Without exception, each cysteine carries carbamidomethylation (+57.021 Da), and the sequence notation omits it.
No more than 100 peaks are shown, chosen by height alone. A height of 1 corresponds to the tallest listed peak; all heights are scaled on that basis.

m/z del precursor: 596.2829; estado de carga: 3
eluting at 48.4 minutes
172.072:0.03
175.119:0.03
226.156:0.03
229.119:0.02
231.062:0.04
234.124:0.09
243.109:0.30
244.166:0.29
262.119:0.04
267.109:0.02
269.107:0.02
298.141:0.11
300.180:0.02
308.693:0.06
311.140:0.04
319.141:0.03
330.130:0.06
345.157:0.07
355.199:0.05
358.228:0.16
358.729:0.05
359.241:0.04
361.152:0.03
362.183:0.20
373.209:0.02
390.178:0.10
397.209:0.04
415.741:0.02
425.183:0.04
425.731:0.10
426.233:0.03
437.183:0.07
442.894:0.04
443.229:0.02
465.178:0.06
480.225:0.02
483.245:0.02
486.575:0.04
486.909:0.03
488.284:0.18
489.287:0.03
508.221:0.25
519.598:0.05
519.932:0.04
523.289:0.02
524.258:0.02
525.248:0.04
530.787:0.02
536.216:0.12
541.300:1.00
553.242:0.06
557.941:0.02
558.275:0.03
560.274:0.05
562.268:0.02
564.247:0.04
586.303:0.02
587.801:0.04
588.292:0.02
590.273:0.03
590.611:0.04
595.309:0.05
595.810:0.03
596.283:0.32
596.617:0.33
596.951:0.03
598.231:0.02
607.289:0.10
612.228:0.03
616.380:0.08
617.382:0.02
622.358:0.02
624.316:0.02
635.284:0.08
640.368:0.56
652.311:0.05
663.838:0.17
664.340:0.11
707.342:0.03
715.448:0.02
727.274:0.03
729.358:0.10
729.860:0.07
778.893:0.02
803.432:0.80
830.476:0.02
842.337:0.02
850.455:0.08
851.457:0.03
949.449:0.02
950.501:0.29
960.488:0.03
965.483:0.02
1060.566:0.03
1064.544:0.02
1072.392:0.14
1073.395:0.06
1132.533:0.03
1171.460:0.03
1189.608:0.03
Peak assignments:
y(1) +R: 175.119
y(3) +AI: 359.241
y(4) +E: 488.284
y(5) +K: 616.380
y(5)^2: 308.693
y(6) +V: 715.448
y(6)^2: 358.228
y(7) +D: 830.476
y(7)^2: 415.741
y(9) +TE: 1060.566
y(9)^2: 530.787
y(10) +E: 1189.608
y(11)^2 +H: 663.838
y(12)^2 +M: 729.358
y(12)^3: 486.575
y(13)^2 +V: 778.893
y(13)^3: 519.598
y(14)^3 +D: 557.941
b(2) +DD: 231.062
b(3) +V: 330.130
b(5) +MH: 598.231
b(6) +E: 727.274
b(9) +TED: 1072.392
b(10) +V: 1171.460
y(5)-NH3^2: 300.180
y(10)-H2O^2: 586.303
precursor-H2O^3: 590.273
precursor-NH3^3: 590.611
precursor^3: 596.283
y(6)^2 13C: 358.729
y(12)^3 13C: 486.909
y(4) 13C: 489.287
y(13)^3 13C: 519.932
y(14)^3 13C: 558.275
precursor^3 13C: 596.617
precursor^3 13C2: 596.951
y(5) 13C: 617.382
y(11)^2 13C: 664.340
y(12)^2 13C: 729.860
b(9) 13C: 1073.395
ID: DDVMHETEDVKEAIR
Certainty: 0.99
Modified residues: none | Precursor mass error: +3.7 ppm | Explained intensity: 31% | Bond coverage: 12 of 14 | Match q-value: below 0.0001
Probably co-isolated: AGNFYVPAEPK, charge 2, m/z 596.81; its peaks: b(3) 243.109, y(2) 244.166, y(3) 373.209, b(4) 390.178, y(5) 541.300, b(5) 553.242, y(6) 640.368, b(6) 652.311, y(7) 803.432, b(9) 949.449, y(8) 950.501, y(9) 1064.544

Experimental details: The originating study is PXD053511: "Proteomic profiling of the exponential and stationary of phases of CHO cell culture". Sample species: Cricetulus griseus. Sample details: strain: CHO-K1GS (non-antibody producing); material: cell pellet; medium: CD FortiCHO with 4 mM L-glutamine; treatment: cycloheximide before harvest; dose: 100 µg/ml for 5 min; time: 96 h (exponential phase). The protease here was trypsin. These are HCD spectra acquired on Orbitrap Eclipse.